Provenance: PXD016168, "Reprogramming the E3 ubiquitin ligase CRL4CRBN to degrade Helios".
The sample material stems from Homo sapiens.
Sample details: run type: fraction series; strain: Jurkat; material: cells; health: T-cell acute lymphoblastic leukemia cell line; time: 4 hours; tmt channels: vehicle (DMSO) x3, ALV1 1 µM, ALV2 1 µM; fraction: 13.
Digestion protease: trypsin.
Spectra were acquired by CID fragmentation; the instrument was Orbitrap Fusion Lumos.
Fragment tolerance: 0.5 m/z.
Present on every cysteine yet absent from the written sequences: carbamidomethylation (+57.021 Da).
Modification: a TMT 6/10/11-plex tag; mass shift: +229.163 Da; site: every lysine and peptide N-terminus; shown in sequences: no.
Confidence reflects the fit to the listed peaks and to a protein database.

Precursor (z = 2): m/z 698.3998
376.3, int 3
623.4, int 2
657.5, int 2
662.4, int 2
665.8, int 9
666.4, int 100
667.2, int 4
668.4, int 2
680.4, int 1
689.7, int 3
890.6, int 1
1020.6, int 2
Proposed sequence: M[+15.9949]ESTNLVK 90%
Mods: oxidation on M1
Molecular formula: C54[13C]8H108N12[15N]2O19S
Theoretical neutral mass: 1394.7845 Da
Cleavages seen: 1 of 7
Protein: KICSTOR complex protein ITFG2 (ITFG2, Q969R8)
Organism: Homo sapiens
Neutral mass: 1394.785 Da
What each peak is:
y1: 376.3
b7: 1020.6
a4: 666.4
precursor-H2O²⁺: 689.7